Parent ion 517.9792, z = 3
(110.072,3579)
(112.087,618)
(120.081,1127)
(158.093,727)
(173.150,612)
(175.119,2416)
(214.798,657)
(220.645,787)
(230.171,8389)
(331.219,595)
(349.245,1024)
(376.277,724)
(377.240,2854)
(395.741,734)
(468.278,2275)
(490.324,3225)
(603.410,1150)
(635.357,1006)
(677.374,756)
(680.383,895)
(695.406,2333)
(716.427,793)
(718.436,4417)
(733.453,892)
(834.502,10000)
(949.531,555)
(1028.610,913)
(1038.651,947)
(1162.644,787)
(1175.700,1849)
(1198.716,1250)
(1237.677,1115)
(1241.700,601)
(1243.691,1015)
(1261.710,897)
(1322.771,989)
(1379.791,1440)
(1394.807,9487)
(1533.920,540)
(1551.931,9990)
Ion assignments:
834.50  y5
1551.93  precursor
230.17  cleaved tag
718.44  b4
490.32  b2
377.24  b1
175.12  y1
1175.70  y8
603.41  b3
120.08  imm. F
349.25  a1
733.45  y4
716.43  y4-NH3
158.09  y1-NH3
112.09  imm. R-NH3
949.53  y6
Suggested sequence: (+229.16)-FLLDTNK(+229.16)SR
Match confidence: 0.99
Bond coverage: 6 of 8 | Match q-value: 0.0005 | From protein: DNA replication licensing factor MCM6 (MCM6, Q14566) | Residues: 191-199 | Precursor neutral mass: 1550.916 Da

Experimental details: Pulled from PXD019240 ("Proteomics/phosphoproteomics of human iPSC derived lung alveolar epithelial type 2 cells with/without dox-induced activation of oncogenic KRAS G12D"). Derived from Homo sapiens. Sample details: strain: iPSC line with NKX2-1 GFP and SFTPC tdTomato reporters; material: iPSC-derived alveolar epithelial type 2 cells; genotype: doxycycline-inducible KRAS G12D in AAVS1; extract: whole proteome; tmt mix: doxycycline vs vehicle. The proteins were cleaved with trypsin. Recorded on Q Exactive HF-X. The peak lists were processed by MaxQuant, which moves fragments of known charge to their 1+ m/z.